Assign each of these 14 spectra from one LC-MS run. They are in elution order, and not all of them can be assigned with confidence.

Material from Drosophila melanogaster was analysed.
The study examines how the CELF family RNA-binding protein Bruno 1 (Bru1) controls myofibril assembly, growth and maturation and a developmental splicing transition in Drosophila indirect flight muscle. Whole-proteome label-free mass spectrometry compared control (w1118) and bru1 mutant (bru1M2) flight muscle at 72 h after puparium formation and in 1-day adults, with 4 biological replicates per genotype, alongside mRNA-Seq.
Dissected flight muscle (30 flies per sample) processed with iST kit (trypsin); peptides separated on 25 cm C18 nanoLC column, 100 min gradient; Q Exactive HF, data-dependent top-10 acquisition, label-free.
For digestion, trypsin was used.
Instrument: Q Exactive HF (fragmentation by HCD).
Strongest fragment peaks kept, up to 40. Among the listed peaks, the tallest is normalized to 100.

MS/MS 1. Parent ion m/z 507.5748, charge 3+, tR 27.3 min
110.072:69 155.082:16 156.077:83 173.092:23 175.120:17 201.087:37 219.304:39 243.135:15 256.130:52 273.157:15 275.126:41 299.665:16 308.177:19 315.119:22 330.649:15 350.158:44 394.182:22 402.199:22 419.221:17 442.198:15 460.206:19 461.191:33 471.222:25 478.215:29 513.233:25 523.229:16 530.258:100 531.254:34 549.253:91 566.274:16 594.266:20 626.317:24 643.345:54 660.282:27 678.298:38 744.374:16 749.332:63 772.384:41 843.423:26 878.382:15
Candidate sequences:
1. [+57.0215]-SKEQLEAEAQGHH - 40%
2. SK[+57.0215]EQLEAEAQGHH - 35%
3. something else - 25%
These differ only in where the modification sits.
Fragment annotation (first sequence):
ion	m/z
y1+	156.08
y3+	350.16
y4+	478.22
y5+	549.25
y5++	275.13
y6+	678.30
y7+	749.33
y8+	878.38
b2+	273.16
b3+	402.20
b4+	530.26
b5+	643.35
b6+	772.38
b7+	843.42
y4-H2O+	460.21
y4-NH3+	461.19
y6-H2O+	660.28
y6-H2O++	330.65
b2-NH3+	256.13
b4-NH3+	513.23
b5-NH3+	626.32
EA-CO internal	173.09
EA internal	201.09
LE internal	243.14
AQGH internal	394.18
imm(H)	110.07

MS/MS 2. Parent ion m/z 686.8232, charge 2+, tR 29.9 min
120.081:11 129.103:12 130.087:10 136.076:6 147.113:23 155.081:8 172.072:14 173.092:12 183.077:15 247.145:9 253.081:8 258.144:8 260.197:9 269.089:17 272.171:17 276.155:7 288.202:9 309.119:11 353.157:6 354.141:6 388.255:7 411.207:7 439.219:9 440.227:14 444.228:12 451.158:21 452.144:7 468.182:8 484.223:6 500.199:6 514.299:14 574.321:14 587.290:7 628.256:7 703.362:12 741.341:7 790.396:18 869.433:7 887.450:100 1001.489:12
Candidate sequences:
1. EAGNNPSEE[+57.0215]QLK - 70%
2. something else - 30%
Fragment annotation:
ion	m/z
y1+	147.11
y2+	260.20
y3+	388.26
y4+	574.32
y5+	703.36
y6+	790.40
y7+	887.45
y7++	444.23
y8+	1001.49
y1-H2O+	129.10
y1-NH3+	130.09
y7-H2O+	869.43
b2-H2O+	183.08
b4-H2O+	354.14
b5-H2O+	468.18
a2+	173.09
GN internal	172.07
PSEE[+57.0215] internal	500.20
PSEE[+57.0215]Q internal	628.26
PSEE[+57.0215]QL internal	741.34

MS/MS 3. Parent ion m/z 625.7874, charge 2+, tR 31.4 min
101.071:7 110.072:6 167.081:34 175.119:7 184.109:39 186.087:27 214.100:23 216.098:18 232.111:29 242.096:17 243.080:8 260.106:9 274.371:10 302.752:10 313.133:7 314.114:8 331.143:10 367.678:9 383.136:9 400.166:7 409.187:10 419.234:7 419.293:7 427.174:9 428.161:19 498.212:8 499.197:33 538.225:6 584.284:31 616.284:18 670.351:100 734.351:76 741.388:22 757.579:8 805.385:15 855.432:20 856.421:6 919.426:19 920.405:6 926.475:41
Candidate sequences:
1. QMANAPVESM[+15.9949]R selected as M+1 - 99%
Protein match: BcDNA.GH02220 (OXA1L, Q9Y171)
Fragment annotation:
ion	m/z
y1+	175.12
y3+	409.19
y4+	538.23
y6+	734.35
y6++	367.68
y7+	805.39
y8+	919.43
b2+	260.11
b3+	331.14
y6-CH4SO+	670.35
y7-CH4SO+	741.39
y8-CH4SO+	855.43
b2-H2O+	242.10
b2-NH3+	243.08
b3-H2O+	313.13
b3-NH3+	314.11
b4-H2O+	427.17
b4-NH3+	428.16
b5-H2O+	498.21
b5-NH3+	499.20
a1+	101.07
a2+	232.11
prec-H2O++	616.28
AN internal	186.09

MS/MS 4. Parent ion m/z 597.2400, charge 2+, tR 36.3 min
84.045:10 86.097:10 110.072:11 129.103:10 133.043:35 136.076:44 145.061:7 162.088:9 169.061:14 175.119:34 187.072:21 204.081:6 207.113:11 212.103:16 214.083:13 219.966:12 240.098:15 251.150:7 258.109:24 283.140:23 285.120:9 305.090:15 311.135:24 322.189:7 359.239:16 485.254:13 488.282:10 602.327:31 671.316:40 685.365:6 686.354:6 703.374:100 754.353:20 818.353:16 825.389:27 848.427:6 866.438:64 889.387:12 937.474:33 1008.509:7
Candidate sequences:
1. SGC[+57.0215]AM[+15.9949]GEYFR - 99%
Error: +1.1 ppm
Protein match: ATP synthase subunit alpha, mitochondrial (blw, P35381)
Fragment annotation:
ion	m/z
y1+	175.12
y2+	322.19
y3+	485.25
y5+	671.32
y6+	818.35
y7+	889.39
b2+	145.06
b3+	305.09
y6-CH4SO+	754.35
y7-CH4SO+	825.39
imm(E-H2O)	84.05
imm(C(cam))	133.04
imm(Y)	136.08

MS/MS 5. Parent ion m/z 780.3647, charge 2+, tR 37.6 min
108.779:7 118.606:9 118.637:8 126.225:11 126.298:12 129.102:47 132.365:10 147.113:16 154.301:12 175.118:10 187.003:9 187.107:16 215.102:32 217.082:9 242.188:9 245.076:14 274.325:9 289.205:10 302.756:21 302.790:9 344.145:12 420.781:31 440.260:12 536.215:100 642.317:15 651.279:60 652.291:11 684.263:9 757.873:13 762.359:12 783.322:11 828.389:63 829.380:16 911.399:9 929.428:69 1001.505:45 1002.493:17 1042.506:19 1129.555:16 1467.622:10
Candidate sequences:
1. VDESSLTGESDH[+57.0215]VK - 75%
2. something else - 25%
Fragment annotation:
ion	m/z
y1+	147.11
y3+	440.26
y5+	642.32
y7+	828.39
y8+	929.43
y9+	1042.51
y10+	1129.56
b2+	215.10
b3+	344.15
y1-H2O+	129.10
a2+	187.11

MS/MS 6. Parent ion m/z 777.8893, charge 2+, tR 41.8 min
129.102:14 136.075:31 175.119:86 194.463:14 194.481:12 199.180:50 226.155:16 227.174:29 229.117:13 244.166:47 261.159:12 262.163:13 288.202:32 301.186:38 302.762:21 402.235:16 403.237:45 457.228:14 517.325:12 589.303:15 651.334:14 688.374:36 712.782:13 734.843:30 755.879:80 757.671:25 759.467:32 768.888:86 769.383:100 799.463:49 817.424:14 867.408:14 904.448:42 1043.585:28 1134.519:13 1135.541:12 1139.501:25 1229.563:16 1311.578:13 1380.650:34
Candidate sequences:
1. LLTATESEVATQNR plus a sodium ion in place of a proton (+21.982 Da), site not determined - 40%
2. something else - 60%
Fragment annotation:
ion	m/z
y1+	175.12
y5+	589.30
y6+	688.37
y7+	817.42
y8+	904.45
b2+	227.17
b6+	651.33
b8+	867.41
b13+	1380.65
y10-NH3+	1139.50
y12-NH3+	1311.58
a2+	199.18
prec-H2O++	768.89
prec-NH3++	769.38
EV internal	229.12

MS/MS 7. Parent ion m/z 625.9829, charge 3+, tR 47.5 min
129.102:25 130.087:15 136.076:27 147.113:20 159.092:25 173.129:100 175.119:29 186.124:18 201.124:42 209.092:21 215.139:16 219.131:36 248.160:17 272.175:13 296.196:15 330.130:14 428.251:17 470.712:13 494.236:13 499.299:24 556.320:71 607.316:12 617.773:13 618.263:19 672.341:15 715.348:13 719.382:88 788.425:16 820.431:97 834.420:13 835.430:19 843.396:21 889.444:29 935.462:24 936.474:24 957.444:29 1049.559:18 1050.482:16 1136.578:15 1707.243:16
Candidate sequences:
1. WLK[+57.0215]DDQNVTYGPNIR - 45%
2. [+57.0215]-WLKDDQNVTYGPNIR - 25%
3. something else - 30%
These differ only in where the modification sits.
Fragment annotation (first sequence):
ion	m/z
y1+	175.12
y4+	499.30
y5+	556.32
y6+	719.38
y7+	820.43
b5+	715.35
b6+	843.40
b7+	957.44
b7-NH3++	470.71
a2+	272.18
VT-CO internal	173.13
VT internal	201.12
imm(Y)	136.08
imm(W)	159.09

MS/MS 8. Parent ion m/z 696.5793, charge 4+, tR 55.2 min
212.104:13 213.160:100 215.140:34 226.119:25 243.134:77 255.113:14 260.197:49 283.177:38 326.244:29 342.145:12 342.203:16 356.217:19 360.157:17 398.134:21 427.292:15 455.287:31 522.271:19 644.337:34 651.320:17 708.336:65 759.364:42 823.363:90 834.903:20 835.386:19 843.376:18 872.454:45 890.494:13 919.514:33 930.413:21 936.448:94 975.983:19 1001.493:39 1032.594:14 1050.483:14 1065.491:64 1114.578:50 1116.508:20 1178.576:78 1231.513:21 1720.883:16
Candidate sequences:
1. NPFDAADTPGKPQIVDWSGNHC[+57.0215]DLK selected as M+1 - 90%
Protein match: Bent, isoform F (bt, D1YSG0)
Fragment annotation:
ion	m/z
y2+	260.20
y7+	843.38
y8+	930.41
y9+	1116.51
y10+	1231.51
y14++	834.90
y17++	975.98
b2+	212.10
b3-NH3+	342.15

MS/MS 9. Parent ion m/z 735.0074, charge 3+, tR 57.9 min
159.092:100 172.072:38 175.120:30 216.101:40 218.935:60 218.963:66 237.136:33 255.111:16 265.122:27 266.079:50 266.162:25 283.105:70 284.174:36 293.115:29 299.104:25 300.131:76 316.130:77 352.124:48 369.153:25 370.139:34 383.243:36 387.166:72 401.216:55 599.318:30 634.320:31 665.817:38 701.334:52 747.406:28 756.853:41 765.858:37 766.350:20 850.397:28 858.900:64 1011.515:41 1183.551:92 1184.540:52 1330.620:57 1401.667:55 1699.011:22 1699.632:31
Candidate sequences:
1. NGQSVWEAFGDFQHTDVHK selected as M+1 - 99%
Protein match: Embryonic polarity protein dorsal (dl, P15330)
Fragment annotation:
ion	m/z
y2+	284.17
y3+	383.24
y5+	599.32
y8+	1011.52
y10+	1183.55
y11+	1330.62
y11++	665.82
y12+	1401.67
y12++	701.33
y13++	765.86
y14++	858.90
b2+	172.07
b3+	300.13
b4+	387.17
y2-H2O+	266.16
y13-H2O++	756.85
b3-NH3+	283.11
b4-H2O+	369.15
b4-NH3+	370.14
QS internal	216.10
VH internal	237.14
WE internal	316.13
imm(W)	159.09

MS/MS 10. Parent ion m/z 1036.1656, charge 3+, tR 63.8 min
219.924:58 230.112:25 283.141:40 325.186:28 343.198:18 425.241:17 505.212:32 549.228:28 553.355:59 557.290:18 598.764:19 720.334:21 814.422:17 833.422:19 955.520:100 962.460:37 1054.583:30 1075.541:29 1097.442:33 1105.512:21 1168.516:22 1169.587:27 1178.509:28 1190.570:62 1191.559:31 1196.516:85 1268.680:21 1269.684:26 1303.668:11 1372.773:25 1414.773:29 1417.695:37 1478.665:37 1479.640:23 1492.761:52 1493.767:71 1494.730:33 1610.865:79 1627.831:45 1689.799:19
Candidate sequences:
1. ETHHPSMYNVPNAPLNLDIELNMQAEK selected as M+1 - 85%
2. something else - 15%
Protein match: Large ribosomal subunit protein uL1m (mRpL1, Q9VHT5)
Fragment annotation:
ion	m/z
y6+	720.33
y7+	833.42
y8+	962.46
y9+	1075.54
y10+	1190.57
y11+	1303.67
y12+	1417.70
y14+	1627.83
y14++	814.42
b4+	505.21
b9+	1097.44
b9++	549.23
b10+	1196.52
b10++	598.76
b13+	1478.67
b10-H2O+	1178.51
a10+	1168.52
PNA internal	283.14
PLN internal	325.19

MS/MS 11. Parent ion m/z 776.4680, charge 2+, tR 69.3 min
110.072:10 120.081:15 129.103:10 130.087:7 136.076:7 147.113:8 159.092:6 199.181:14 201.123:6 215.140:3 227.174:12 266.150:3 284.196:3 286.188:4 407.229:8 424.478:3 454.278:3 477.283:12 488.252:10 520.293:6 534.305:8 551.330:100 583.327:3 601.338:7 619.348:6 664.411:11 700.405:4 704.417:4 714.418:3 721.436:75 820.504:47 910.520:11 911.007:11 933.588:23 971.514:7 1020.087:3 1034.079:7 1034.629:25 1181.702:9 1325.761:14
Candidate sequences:
1. LLGSFTLVGIPPAPR[+14.0157] - 90%
Error: +1.9 ppm
Protein match: Heat shock 70 kDa protein cognate 5 (Hsc70-5, P29845)
Fragment annotation:
ion	m/z
y2+	286.19
y4+	454.28
y5+	551.33
y6+	664.41
y7+	721.44
y8+	820.50
y9+	933.59
y10+	1034.63
y11+	1181.70
y13+	1325.76
b2+	227.17
b3+	284.20
b6+	619.35
y5-NH3+	534.31
y7-NH3+	704.42
b6-H2O+	601.34
b7-H2O+	714.42
a2+	199.18
TL internal	215.14
PPA internal	266.15
imm(F)	120.08

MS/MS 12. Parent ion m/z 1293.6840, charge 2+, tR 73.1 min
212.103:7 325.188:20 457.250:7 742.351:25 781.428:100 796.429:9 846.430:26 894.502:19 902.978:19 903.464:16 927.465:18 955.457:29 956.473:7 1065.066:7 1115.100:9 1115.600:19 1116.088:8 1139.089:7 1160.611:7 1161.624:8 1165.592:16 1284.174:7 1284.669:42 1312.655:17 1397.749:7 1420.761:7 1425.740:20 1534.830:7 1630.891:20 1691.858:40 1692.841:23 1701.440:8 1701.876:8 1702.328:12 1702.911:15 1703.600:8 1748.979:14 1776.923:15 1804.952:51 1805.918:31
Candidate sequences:
1. AVADGRGDNVPIFLHEIPNLFYK selected as M+1 - 90%
Protein match: GM14349p (anon-WO0153538.36, Q9VAC1)
Fragment annotation:
ion	m/z
y3+	457.25
y6+	781.43
y7+	894.50
y9+	1160.61
y11+	1420.76
y13+	1630.89
y19++	1115.10
b8+	742.35
b10+	955.46
b12+	1165.59
b13+	1312.66
b14+	1425.74
b16+	1691.86
b16++	846.43
b17+	1804.95
b17++	902.98
b20++	1065.07
a10+	927.47
a14+	1397.75
prec-H2O++	1284.17
prec-NH3++	1284.67
PN internal	212.10
IPN internal	325.19
y19++ iso1	1115.60
y9+ iso1	1161.62

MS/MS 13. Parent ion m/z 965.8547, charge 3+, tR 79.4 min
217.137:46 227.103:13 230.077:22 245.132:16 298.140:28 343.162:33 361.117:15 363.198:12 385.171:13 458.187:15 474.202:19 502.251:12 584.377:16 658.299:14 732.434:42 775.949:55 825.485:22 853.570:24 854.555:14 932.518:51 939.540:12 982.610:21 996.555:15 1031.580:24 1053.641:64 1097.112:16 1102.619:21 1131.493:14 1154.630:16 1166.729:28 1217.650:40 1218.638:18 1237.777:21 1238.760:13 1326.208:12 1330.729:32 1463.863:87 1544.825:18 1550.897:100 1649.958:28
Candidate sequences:
1. LMGGDLDSLDN[+0.9840]LVSPEAIAELRPVIQK selected as M+1 - 70%
2. LMGGDLDSLDNLVSPEAIAELRPVIQK selected as M+2 - 15%
The extra dalton could be deamidation or an isotope peak.
Fragment annotation (first sequence):
ion	m/z
y5+	584.38
y7+	853.57
y8+	982.61
y9+	1053.64
y10+	1166.73
y11+	1237.78
y13+	1463.86
y13++	732.43
y14+	1550.90
y14++	775.95
y15+	1649.96
y15++	825.49
y17++	939.54
y20++	1097.11
y21++	1154.63
b2+	245.13
b5+	474.20
a2+	217.14
PE internal	227.10
GGD internal	230.08
PEA internal	298.14
GGDL internal	343.16
MGGD internal	361.12
SPEA internal	385.17

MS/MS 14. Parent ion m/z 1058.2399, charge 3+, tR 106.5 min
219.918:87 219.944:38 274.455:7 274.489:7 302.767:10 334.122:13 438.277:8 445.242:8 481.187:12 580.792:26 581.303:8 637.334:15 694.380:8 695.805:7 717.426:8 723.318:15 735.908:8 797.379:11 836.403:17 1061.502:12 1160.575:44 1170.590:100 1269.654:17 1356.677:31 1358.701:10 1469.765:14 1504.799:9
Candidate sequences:
1. M[+15.9949]WFEILPGAVIITTLLSVPIYAMYGLDK selected as M+2 - 90%
Fragment annotation:
ion	m/z
y7+	797.38
y10+	1170.59
y11+	1269.65
y12+	1356.68
y13+	1469.77
b2+	334.12
b3+	481.19
b5+	723.32
b6+	836.40
b9+	1061.50
b10+	1160.58
PIYA internal	445.24